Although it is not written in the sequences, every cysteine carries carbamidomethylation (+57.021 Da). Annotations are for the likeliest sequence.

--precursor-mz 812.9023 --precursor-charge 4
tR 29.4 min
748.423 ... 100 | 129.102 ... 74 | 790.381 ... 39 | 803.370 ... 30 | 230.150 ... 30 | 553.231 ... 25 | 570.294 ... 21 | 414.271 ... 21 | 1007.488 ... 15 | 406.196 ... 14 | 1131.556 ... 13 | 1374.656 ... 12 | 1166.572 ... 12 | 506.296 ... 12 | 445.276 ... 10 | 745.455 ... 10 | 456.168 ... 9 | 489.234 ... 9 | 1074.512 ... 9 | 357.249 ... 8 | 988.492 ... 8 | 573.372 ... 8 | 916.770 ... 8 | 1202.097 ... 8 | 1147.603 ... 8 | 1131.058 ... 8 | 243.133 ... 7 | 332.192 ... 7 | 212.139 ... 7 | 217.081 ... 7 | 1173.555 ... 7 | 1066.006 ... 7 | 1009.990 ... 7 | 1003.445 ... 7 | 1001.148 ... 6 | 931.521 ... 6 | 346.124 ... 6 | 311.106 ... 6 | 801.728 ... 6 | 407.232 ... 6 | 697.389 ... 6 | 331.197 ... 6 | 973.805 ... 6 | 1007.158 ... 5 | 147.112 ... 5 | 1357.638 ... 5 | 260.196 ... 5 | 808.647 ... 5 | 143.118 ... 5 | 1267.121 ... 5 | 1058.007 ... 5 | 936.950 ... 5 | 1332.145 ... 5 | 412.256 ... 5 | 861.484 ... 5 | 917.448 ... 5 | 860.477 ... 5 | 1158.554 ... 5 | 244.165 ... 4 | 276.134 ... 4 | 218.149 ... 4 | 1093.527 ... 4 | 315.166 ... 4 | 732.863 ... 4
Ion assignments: 147.112 [y1 +K], 218.149 [y2 +A], 332.192 [y3 +N], 445.276 [y4 +L], 573.372 [y5 +K], 745.455 [y7 +TA], 860.477 [y8 +D], 931.521 [y9 +A], 1147.603 [y11 +SE], 1009.990 [y18^2], 1074.512 [y19^2 +E], 1131.058 [y20^2 +I], 1166.572 [y21^2 +A], 1202.097 [y22^2 +A], 801.728 [y22^3], 1374.656 [y25^2 +SEE], 916.770 [y25^3], 1007.158 [y28^3 +TGI], 230.150 [b2 +TK], 331.197 [b3 +T], 917.448 [b9], 988.492 [b10 +A], 129.102 [y1-H2O], 315.166 [y3-NH3], 936.950 [y17-NH3^2], 1066.006 [y19-NH3^2], 212.139 [b2-H2O], 808.647 [precursor-NH3^4], 346.124 [internal SEE], 414.271 [internal TAKL], 861.484 [y8 isotope], 1007.488 [y28^3 isotope], 1131.556 [y20^2 isotope]
Call: TKTGISEEAAIEENKRNDDSEADTAKLNAK [99%]
Elemental formula: C132H222N40O55; Precursor error: -0.1 ppm; Intensity explained: 48%; Protein match: Telomere-associated protein RIF1 (RIF1, Q5UIP0); Observed mass: 3247.580 Da; Residues the ladder does not order: T1-K2, G4-I5, S6-E8, E13-D19, S20-E21, T24-A25

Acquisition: The sample was sourced from Homo sapiens. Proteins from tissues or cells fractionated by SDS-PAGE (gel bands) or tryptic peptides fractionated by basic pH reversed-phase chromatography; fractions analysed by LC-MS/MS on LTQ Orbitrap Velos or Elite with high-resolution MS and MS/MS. Peptides were produced with trypsin as the protease. Peptide fragmentation: HCD.